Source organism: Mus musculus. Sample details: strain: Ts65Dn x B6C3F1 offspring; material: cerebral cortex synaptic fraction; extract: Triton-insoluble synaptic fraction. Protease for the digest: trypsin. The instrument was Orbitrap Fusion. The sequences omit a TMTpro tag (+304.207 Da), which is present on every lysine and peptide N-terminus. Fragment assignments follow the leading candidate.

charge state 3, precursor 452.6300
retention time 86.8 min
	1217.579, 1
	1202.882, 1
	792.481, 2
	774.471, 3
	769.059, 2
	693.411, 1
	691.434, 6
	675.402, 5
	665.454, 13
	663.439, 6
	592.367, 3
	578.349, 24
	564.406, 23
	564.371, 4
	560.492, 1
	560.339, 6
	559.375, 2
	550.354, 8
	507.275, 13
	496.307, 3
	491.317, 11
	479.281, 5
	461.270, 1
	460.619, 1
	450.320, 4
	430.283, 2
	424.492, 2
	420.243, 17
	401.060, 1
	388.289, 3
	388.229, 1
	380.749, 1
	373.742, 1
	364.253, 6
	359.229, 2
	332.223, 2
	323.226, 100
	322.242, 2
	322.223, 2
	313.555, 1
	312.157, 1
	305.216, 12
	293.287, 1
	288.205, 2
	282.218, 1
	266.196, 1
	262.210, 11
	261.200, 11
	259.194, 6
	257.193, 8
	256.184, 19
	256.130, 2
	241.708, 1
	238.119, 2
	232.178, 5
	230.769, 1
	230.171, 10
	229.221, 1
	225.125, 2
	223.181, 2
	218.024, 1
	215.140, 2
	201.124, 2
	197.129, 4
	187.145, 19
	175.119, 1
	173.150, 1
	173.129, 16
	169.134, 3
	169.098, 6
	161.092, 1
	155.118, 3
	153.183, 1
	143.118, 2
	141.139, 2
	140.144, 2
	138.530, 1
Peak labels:
| m/z | ion |
|---|---|
| 564.406 | y(2) +LK |
| 665.454 | y(3) +T |
| 491.317 | b(2) +VS |
| 578.349 | b(3) +S |
| 691.434 | b(4) +L |
| 792.481 | b(5) +T |
| 560.339 | b(3)-18 |
| 774.471 | b(5)-18 |
| 550.354 | a(3) |
| 663.439 | a(4) |
| 305.216 | cleaved tag |
Proposed sequence: VSSLTLK, probability 80%
Measured neutral mass: 1354.868 Da